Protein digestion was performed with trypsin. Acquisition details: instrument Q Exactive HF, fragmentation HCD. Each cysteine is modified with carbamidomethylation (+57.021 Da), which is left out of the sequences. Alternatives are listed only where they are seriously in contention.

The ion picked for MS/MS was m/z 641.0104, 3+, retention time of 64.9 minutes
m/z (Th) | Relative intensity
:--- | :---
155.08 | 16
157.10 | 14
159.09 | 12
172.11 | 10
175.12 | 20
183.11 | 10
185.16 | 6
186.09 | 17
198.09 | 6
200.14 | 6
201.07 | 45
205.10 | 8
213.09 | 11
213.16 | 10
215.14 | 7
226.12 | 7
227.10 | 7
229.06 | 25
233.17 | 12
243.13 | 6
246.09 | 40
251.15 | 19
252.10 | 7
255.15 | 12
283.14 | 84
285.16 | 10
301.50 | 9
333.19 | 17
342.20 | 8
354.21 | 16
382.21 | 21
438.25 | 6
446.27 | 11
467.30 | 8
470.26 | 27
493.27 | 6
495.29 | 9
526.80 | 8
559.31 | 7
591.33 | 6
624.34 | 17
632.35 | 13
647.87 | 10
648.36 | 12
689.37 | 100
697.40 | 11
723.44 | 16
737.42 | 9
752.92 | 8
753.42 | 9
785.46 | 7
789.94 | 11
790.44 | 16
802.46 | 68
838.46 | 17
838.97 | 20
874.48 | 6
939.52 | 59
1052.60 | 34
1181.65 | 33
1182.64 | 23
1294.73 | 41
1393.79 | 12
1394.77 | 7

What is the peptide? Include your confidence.
1) MNPGQVLEIHLGWLASR	secure

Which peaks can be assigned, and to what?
[(175.12, "y1 +R"), (333.19, "y3 +AS"), (446.27, "y4 +L"), (632.35, "y5 +W"), (689.37, "y6 +G"), (802.46, "y7 +L"), (939.52, "y8 +H"), (470.26, "y8++"), (1052.60, "y9 +I"), (526.80, "y9++"), (1181.65, "y10 +E"), (591.33, "y10++"), (1294.73, "y11 +L"), (647.87, "y11++"), (1393.79, "y12 +V"), (697.40, "y12++"), (789.94, "y14++ +GQ"), (838.46, "y15++ +P"), (559.31, "y15+++"), (246.09, "b2 +MN"), (752.92, "y13-NH3++"), (229.06, "b2-NH3"), (155.08, "internal PG"), (185.16, "internal VL-CO"), (186.09, "internal GQ"), (213.16, "internal VL"), (215.14, "internal LE-CO"), (243.13, "internal LE"), (251.15, "internal IH"), (283.14, "internal PGQ"), (285.16, "internal GQV"), (342.20, "internal VLE"), (382.21, "internal PGQV"), (493.27, "internal LEIH"), (495.29, "internal PGQVL"), (624.34, "internal PGQVLE"), (159.09, "W immonium"), (753.42, "y13-NH3++ 13C"), (790.44, "y14++ 13C"), (838.97, "y15++ 13C")]